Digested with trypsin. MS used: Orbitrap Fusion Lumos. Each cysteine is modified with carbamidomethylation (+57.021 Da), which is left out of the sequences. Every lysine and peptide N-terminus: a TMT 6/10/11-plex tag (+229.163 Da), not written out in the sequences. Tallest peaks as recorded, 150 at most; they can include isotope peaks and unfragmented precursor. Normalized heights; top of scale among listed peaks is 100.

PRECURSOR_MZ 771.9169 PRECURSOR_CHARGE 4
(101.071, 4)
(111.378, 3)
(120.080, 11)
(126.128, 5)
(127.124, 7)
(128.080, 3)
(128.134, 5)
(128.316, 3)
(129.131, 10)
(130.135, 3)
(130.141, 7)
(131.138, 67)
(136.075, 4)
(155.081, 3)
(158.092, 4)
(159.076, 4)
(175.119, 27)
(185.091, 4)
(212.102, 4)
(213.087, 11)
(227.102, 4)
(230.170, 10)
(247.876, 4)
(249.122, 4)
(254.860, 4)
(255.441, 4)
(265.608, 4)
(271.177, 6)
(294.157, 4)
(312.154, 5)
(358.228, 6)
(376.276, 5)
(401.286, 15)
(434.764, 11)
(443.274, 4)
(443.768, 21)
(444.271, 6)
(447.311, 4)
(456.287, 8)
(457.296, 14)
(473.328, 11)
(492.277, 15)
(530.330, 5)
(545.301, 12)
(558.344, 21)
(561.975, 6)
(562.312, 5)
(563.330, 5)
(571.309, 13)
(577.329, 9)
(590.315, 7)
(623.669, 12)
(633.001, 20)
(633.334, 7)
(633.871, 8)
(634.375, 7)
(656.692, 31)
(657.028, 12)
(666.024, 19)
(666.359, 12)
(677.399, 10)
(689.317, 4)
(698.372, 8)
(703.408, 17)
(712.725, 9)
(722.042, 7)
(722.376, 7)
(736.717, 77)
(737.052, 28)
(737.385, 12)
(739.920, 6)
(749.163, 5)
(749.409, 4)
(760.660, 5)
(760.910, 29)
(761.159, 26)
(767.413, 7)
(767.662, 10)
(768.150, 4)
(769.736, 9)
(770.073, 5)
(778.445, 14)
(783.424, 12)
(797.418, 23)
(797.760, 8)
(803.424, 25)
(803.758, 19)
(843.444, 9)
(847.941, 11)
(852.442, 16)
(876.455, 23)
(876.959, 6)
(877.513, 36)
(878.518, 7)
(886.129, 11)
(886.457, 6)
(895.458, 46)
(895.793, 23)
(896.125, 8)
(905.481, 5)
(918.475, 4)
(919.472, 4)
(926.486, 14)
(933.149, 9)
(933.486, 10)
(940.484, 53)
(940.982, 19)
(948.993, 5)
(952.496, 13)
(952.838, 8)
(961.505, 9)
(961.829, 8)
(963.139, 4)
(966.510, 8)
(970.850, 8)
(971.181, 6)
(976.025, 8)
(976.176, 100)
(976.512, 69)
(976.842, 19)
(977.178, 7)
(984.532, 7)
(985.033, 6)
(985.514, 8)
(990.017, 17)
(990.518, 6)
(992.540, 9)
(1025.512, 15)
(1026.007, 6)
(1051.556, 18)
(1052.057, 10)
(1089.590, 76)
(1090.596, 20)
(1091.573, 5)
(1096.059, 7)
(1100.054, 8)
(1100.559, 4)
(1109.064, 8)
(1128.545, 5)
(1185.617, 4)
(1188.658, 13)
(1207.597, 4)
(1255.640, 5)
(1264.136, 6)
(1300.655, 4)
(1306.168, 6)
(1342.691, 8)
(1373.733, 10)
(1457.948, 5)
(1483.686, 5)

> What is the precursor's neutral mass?
That works out to 3083.638 Da: (m/z − 1.00728) × 4.

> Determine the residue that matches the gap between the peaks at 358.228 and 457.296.
Difference 99.068, in line with valine (V) (residue mass 99.068).

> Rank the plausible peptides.
GAVTPGRDAVLRCEGQVPDVTFELLR
How sure: confident, 99%

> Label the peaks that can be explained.
736.717 = b19 3+, 1089.590 = y9, 131.138 = tag reporter, 940.484 = b16-NH3 2+, 895.458 = b23 3+, 877.513 = y7, 737.052 = b19 3+ isotope, 175.119 = y1, 803.424 = b21 3+, 895.793 = b23 3+ isotope, 876.455 = b15-NH3 2+, 558.344 = b4, 633.001 = b16 3+, 1090.596 = y9 isotope, 940.982 = b16-NH3 2+ isotope, 666.024 = b17 3+, 803.758 = b21 3+ isotope, 1051.556 = y18 2+, 990.017 = b17-NH3 2+, 703.408 = b12-NH3 2+, 852.442 = b22 3+, 401.286 = y3, 492.277 = b8 2+, 778.445 = y6, 457.296 = b3, 571.309 = b14 3+, 1188.658 = y10, 545.301 = y9 2+, 783.424 = b13-NH3 2+, 666.359 = b17 3+ isotope, 737.385 = b19 3+ 2nd isotope, 120.080 = imm. F, 213.087 = internal-PD, 434.764 = b7 2+, 847.941 = b14-NH3 2+, 1373.733 = y12, 1052.057 = y18 2+ isotope, 230.170 = cleaved tag, 933.486 = b24 3+ isotope, 767.662 = precursor-NH3 4+, 129.131 = tag reporter, 677.399 = y5, 992.540 = y8, 577.329 = b10 2+, 769.736 = b20 3+, 933.149 = b24 3+, 1109.064 = y19 2+, 966.510 = y16 2+, 1100.054 = y19-H2O 2+, 633.871 = b11 2+, 896.125 = b23 3+ 2nd isotope, 1342.691 = b23 2+, 970.850 = b25 3+, 698.372 = b18 3+, 767.413 = precursor-H2O 4+, 590.315 = b15 3+, 633.334 = b16 3+ isotope, 1096.059 = b19-NH3 2+, 130.141 = tag reporter, 878.518 = y7 isotope, 634.375 = b11 2+ isotope, 127.124 = tag reporter, 1306.168 = y23-NH3 2+, 876.959 = b15-NH3 2+ isotope, 971.181 = b25 3+ isotope, 990.518 = b17-NH3 2+ isotope, 358.228 = b2, 271.177 = y2-NH3, 770.073 = b20 3+ isotope, 312.154 = internal-VPD, 128.134 = tag reporter, 530.330 = y4, 126.128 = tag reporter, 1255.640 = y22-NH3 2+, 948.993 = b16 2+, 1100.559 = y19-H2O 2+ isotope, 101.071 = imm. Q, 689.317 = internal-PDVTFE, 249.122 = internal-TF, 158.092 = y1-NH3, 185.091 = internal-PD-CO, 155.081 = internal-PG, 130.135 = tag reporter

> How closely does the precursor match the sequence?
The deviation from the calculated m/z of 771.9170 is -0.1 ppm.

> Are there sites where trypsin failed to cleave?
Yes, 2: after R7 and R12.